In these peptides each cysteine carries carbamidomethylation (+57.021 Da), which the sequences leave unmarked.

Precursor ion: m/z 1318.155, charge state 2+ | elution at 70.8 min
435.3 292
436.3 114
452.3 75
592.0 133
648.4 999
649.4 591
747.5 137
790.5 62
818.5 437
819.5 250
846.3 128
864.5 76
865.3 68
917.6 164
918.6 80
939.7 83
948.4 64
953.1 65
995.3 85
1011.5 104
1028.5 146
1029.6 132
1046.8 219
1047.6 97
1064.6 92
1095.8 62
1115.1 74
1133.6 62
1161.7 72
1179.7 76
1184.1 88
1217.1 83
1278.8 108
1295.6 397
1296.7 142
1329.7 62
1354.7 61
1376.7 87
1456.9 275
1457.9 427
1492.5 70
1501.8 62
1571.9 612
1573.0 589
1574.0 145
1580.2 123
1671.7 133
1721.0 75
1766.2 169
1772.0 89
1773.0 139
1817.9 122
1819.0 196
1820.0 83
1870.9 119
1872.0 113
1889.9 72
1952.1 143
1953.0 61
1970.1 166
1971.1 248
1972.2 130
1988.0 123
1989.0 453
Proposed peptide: SVVSDMSGTTVDPVDEVVAVGGVPYR, probable
Modified residues: none
Formula: C113H183N29O41S
Bond coverage: 8 of 25
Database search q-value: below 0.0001
Measured neutral mass: 2634.295 Da
Order not shown by the fragments: S1-T9, T10-V11, P13-V17, G21-V23, P24-R26
Labelled peaks:
* 435.3 = y3
* 436.3 = y3+i
* 648.4 = y6
* 747.5 = y7
* 818.5 = y8
* 819.5 = y8+i
* 846.3 = b9-H2O
* 864.5 = b9
* 917.6 = y9
* 918.6 = y9+i
* 948.4 = b10-NH3
* 1064.6 = b11
* 1161.7 = b12-H2O
* 1179.7 = b12
* 1456.9 = y14
* 1571.9 = y15
* 1573.0 = y15+i
* 1772.0 = y17
* 1817.9 = b18
* 1870.9 = b19-H2O
* 1872.0 = b19-H2O+i
* 1970.1 = b20-H2O
* 1988.0 = b20

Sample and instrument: This sample is of Cutibacterium granulosum DSM 20700 origin. Proteins were subjected to digestion with trypsin. Run on Orbitrap Fusion Lumos, fragmented with CID. Low-resolution MS/MS; allow 0.5 m/z on fragment masses.